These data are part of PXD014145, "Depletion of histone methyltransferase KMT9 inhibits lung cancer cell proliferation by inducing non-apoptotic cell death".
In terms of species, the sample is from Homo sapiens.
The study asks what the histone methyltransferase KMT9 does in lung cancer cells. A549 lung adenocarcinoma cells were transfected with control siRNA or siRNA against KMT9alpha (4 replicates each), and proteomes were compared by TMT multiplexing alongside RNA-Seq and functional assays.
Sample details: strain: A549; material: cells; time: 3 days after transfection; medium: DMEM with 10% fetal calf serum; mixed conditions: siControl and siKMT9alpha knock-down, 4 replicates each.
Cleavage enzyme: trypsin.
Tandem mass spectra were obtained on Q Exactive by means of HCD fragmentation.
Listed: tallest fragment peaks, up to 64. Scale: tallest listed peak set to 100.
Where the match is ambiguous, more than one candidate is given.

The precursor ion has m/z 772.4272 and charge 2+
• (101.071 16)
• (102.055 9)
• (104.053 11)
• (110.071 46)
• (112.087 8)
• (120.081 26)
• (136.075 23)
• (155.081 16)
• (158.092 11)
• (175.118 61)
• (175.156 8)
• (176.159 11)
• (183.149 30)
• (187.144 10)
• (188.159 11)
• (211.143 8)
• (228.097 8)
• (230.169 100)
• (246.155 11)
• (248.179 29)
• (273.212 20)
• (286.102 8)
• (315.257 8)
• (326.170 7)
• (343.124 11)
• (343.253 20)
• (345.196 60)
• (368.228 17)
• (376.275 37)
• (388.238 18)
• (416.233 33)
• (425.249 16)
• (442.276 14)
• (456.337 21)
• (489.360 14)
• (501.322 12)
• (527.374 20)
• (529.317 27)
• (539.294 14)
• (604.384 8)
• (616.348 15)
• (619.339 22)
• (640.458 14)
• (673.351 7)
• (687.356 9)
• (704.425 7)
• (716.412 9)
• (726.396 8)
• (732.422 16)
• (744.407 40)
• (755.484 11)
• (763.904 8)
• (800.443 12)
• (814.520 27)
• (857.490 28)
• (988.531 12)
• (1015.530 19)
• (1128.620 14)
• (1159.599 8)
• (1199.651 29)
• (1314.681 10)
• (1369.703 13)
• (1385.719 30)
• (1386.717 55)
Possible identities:
#1 (+229.16)-DALSQLMNGPIR | 99%
Calculated mass: 1542.8391 Da
Precursor error: +0.5 ppm
Explained intensity: 50%
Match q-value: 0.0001
Protein: Retinoid-inducible serine carboxypeptidase (SCPEP1, Q9HB40)
Location: 307-318
Organism: Homo sapiens
Peaks accounted for:
• (101.071 16) imm. Q
• (102.055 9) unknown
• (104.053 11) imm. M
• (110.071 46) unknown
• (112.087 8) imm. R-17
• (120.081 26) unknown
• (136.075 23) unknown
• (155.081 16) unknown
• (158.092 11) y1-17
• (175.118 61) y1
• (175.156 8) unknown
• (176.159 11) unknown
• (183.149 30) unknown
• (187.144 10) unknown
• (188.159 11) unknown
• (211.143 8) unknown
• (228.097 8) unknown
• (230.169 100) tag ion
• (246.155 11) unknown
• (248.179 29) unknown
• (273.212 20) unknown
• (286.102 8) unknown
• (315.257 8) unknown
• (326.170 7) unknown
• (343.124 11) unknown
• (343.253 20) unknown
• (345.196 60) b1
• (368.228 17) y3-17
• (376.275 37) unknown
• (388.238 18) a2
• (416.233 33) b2
• (425.249 16) y4-17
• (442.276 14) y4
• (456.337 21) unknown
• (489.360 14) unknown
• (501.322 12) a3
• (527.374 20) unknown
• (529.317 27) b3
• (539.294 14) y5-17
• (604.384 8) unknown
• (616.348 15) b4
• (619.339 22) unknown
• (640.458 14) unknown
• (673.351 7) unknown
• (687.356 9) y6
• (704.425 7) unknown
• (716.412 9) a5
• (726.396 8) b5-18
• (732.422 16) unknown
• (744.407 40) b5
• (755.484 11) unknown
• (763.904 8) p-17(2+)
• (800.443 12) y7
• (814.520 27) unknown
• (857.490 28) b6
• (988.531 12) b7
• (1015.530 19) y9
• (1128.620 14) y10
• (1159.599 8) b9
• (1199.651 29) y11
• (1314.681 10) unknown
• (1369.703 13) unknown
• (1385.719 30) unknown
• (1386.717 55) unknown